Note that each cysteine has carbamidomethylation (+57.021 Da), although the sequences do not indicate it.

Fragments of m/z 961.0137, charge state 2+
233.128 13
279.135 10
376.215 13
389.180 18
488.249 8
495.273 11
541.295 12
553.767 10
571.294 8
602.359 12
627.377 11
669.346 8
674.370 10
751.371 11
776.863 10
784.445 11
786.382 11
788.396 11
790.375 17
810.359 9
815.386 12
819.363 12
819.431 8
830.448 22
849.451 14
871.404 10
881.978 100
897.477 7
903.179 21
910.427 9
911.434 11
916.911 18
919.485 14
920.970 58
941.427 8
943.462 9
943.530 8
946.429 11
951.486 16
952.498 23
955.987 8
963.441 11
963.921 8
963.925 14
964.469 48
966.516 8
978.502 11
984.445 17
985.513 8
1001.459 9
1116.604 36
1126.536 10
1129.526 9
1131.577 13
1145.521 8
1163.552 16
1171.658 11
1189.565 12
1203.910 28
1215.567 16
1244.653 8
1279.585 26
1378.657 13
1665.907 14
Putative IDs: {"TGPPGGANVNLLNNLSQVR": "90%"}
Modified residues: none | Chemical formula: C81H137N27O27 | Intensity explained: 21% | Bond coverage: 6 of 18
Fragment annotation: y17(2+) 881.978 | prec-NH3(2+) 952.498 | y7 830.448 | y16 1665.907 | y5 602.359 | b9 751.371 | b11 978.502 | y8 943.530

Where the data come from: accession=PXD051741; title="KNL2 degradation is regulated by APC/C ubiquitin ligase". Derived from Arabidopsis thaliana. Sample conditions: extract: IgG bead affinity purification, in-gel tryptic digest. The digest was prepared with trypsin. Data acquired on maXis.